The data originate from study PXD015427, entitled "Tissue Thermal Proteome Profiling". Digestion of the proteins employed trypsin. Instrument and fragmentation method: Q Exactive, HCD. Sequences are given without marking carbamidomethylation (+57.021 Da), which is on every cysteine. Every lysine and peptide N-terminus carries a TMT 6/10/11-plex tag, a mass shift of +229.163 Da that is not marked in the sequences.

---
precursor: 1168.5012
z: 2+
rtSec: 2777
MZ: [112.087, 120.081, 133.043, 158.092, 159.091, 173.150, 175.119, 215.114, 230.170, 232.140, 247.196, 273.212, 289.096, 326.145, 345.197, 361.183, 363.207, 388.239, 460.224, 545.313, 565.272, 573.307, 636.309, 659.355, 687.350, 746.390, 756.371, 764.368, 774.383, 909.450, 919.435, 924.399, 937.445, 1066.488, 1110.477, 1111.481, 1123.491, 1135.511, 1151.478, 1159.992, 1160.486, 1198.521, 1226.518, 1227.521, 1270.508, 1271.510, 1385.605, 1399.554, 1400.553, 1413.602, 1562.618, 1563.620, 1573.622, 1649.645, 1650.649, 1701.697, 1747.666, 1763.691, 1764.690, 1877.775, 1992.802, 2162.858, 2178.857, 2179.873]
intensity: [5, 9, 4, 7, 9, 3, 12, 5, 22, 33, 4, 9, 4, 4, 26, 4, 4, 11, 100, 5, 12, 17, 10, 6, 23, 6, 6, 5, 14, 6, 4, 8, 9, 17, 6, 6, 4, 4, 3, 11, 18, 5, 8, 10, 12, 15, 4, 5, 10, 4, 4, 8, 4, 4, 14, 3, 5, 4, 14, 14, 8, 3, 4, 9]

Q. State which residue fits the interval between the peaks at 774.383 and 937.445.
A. The gap equals 163.062 and corresponds to tyrosine (Y), which has a residue mass of 163.063.

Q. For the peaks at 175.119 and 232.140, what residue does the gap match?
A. The step is 57.021; glycine (G) has residue mass 57.021 and matches it.

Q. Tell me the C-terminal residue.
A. Residue: arginine (R).

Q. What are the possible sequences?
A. DDINSYECWCQAGFEGR
Estimated probability: 99%

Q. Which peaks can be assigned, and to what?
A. 175.119 = y(1), 232.140 = y(2), 361.183 = y(3), 565.272 = y(5), 636.309 = y(6), 764.368 = y(7), 924.399 = y(8), 1110.477 = y(9), 1270.508 = y(10), 1399.554 = y(11), 1562.618 = y(12), 1649.645 = y(13), 1763.691 = y(14), 345.197 = b(1), 460.224 = b(2), 573.307 = b(3), 687.350 = b(4), 774.383 = b(5), 937.445 = b(6), 1066.488 = b(7), 1226.518 = b(8), 158.092 = y(1)-NH3, 215.114 = y(2)-NH3, 756.371 = b(5)-H2O, 919.435 = b(6)-H2O, 545.313 = a(3), 659.355 = a(4), 746.390 = a(5), 909.450 = a(6), 1198.521 = a(8), 1159.992 = prec-NH3 2+, 289.096 = int. CQ, 112.087 = immonium R-NH3, 120.081 = immonium F, 133.043 = immonium C(cam), 159.091 = immonium W, 230.170 = intact tag, 1111.481 = y(9) iso1, 1160.486 = prec-NH3 2+ iso1, 1227.521 = b(8) iso1, 1271.510 = y(10) iso1, 1563.620 = y(12) iso1

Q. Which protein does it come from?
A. Coagulation factor IX (F9, P16296), residues 103 to 119.